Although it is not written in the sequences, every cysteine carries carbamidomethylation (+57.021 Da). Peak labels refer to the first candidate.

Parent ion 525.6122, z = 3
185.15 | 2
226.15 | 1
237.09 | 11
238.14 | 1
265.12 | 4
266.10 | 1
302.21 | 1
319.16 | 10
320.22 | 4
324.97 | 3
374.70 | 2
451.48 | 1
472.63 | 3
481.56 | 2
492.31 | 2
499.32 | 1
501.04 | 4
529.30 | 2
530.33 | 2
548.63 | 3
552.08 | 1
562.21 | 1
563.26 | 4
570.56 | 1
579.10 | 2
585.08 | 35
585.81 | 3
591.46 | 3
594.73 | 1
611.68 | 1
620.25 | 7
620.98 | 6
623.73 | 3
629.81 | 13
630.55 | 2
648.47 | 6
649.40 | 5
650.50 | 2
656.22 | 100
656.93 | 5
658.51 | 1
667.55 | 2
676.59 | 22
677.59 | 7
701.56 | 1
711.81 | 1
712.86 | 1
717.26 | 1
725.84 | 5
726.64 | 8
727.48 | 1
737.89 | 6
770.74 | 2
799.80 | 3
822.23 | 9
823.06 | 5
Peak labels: 630.55: y5, 481.56: y8 2+, 620.25: y10 2+, 656.22: y11 2+, 265.12: b2, 319.16: b3-NH3, 237.09: a2
First choice: TYADYLFADLKVR
ID confidence: 0.95
PTMs: none; Error: +0.5 ppm; Intensity explained: 40%; Order not fixed by the main ion series: T1-Y2, D4-Y5, L6-A8, D9-R13

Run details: The enzyme used for digestion was trypsin. MS2 resolution: low (0.5 m/z tolerance).